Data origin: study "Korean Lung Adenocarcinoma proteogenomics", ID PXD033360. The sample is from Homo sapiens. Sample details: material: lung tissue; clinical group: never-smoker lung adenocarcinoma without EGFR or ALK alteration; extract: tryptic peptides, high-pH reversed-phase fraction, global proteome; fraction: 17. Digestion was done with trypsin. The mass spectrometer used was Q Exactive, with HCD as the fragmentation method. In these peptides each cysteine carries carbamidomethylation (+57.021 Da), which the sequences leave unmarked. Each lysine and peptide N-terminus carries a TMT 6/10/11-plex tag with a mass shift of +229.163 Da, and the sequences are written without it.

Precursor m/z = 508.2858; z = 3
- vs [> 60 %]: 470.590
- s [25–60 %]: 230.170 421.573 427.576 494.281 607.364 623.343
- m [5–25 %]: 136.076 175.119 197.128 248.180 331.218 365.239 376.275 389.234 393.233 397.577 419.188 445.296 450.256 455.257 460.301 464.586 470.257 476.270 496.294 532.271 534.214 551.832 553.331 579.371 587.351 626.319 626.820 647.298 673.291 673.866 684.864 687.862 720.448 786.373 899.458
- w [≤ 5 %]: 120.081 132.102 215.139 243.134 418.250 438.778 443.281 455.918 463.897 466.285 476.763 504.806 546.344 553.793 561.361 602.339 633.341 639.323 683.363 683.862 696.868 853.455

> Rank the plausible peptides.
YTLLRDRDEL
Confidence in the match: 99%

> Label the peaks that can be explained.
ion	m/z
y(1)+	132.10
y(4)+	532.27
y(5)+	647.30
b(1)+	393.23
b(2)+	494.28
b(3)+	607.36
b(4)+	720.45
b(5)++	438.78
b(6)++	496.29
y(2)-H2O+	243.13
y(6)-NH3+	786.37
y(7)-NH3+	899.46
b(2)-H2O+	476.27
b(8)-NH3++	623.34
b(9)-NH3++	687.86
a(1)+	365.24
a(2)+	466.29
a(3)+	579.37
immonium Y	136.08
tag ion	230.17